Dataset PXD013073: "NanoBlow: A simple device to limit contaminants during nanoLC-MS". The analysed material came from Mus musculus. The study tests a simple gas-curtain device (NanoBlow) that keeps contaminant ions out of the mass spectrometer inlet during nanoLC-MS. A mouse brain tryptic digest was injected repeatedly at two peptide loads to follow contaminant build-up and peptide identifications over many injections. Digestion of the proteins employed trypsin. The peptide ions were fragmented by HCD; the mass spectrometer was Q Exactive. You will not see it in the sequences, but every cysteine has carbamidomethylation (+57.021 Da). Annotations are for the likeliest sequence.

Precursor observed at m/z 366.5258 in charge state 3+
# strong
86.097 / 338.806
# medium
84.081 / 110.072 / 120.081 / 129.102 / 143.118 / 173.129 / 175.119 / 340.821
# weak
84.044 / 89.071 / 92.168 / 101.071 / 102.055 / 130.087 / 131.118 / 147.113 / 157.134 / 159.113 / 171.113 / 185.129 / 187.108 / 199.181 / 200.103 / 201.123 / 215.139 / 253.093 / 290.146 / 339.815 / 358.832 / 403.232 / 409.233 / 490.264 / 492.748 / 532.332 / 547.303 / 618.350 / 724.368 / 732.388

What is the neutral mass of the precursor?
M = (m/z − 1.00728) × 3 = 1096.556 Da.

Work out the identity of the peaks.
86.097 Imm-L/I
175.119 y1
110.072 Imm-H
102.055 Imm-E
84.044 Imm-E-H2O
201.123 a2
490.264 y4
290.146 y2
403.232 y3
732.388 y6
492.748 y8^2+

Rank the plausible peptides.
LDHELSLDR
Reliability: 0.99